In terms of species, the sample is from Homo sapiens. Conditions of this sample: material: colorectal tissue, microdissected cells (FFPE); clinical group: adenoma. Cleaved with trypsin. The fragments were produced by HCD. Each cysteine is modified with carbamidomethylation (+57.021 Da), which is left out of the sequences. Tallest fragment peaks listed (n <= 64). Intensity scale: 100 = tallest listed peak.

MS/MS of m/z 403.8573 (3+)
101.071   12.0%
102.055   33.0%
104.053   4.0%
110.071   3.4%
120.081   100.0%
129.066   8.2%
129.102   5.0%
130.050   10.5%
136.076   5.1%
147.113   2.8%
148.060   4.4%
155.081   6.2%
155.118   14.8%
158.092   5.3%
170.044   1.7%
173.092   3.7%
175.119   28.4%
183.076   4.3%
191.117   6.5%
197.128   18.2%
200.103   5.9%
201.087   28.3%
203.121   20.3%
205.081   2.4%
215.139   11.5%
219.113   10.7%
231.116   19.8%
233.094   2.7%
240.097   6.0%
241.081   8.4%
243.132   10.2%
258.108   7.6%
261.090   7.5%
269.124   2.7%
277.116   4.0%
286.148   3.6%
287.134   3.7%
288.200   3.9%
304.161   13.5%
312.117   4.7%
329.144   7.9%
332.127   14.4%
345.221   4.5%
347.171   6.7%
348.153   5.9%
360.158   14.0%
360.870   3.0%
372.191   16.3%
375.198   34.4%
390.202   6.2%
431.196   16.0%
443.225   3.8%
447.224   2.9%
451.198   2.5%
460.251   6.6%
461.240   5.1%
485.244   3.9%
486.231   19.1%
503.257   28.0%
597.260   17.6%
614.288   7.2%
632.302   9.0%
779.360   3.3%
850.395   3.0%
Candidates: {"VMEAFEQAER": "secure"}
Mods: none; Chemical formula: C51H80N14O18S; Calculated monoisotopic mass: 1208.5496 Da; Precursor error: +0.4 ppm; Share of listed intensity explained: 71%; Protein: 2-oxoisovalerate dehydrogenase subunit alpha, mitochondrial (BCKDHA, P12694); Taxon: Homo sapiens; Neutral mass: 1208.550 Da
Marked peaks:
m/z 175.119: y1 +R
m/z 304.161: y2 +E
m/z 375.198: y3 +A
m/z 503.257: y4 +Q
m/z 632.302: y5 +E
m/z 779.360: y6 +F
m/z 231.116: b2 +VM
m/z 360.158: b3 +E
m/z 431.196: b4 +A
m/z 158.092: y1-NH3
m/z 286.148: y2-H2O
m/z 287.134: y2-NH3
m/z 485.244: y4-H2O
m/z 486.231: y4-NH3
m/z 614.288: y5-H2O
m/z 203.121: a2
m/z 173.092: int EA-CO
m/z 183.076: int EA-H2O
m/z 191.117: int AF-CO
m/z 200.103: int QA
m/z 201.087: int EA
m/z 219.113: int AF
m/z 233.094: int ME-CO
m/z 240.097: int EQ-H2O
m/z 258.108: int EQ
m/z 261.090: int ME
m/z 277.116: int FE
m/z 329.144: int EQA
m/z 332.127: int MEA
m/z 348.153: int EAF
m/z 101.071: Q immonium
m/z 102.055: E immonium
m/z 104.053: M immonium
m/z 120.081: F immonium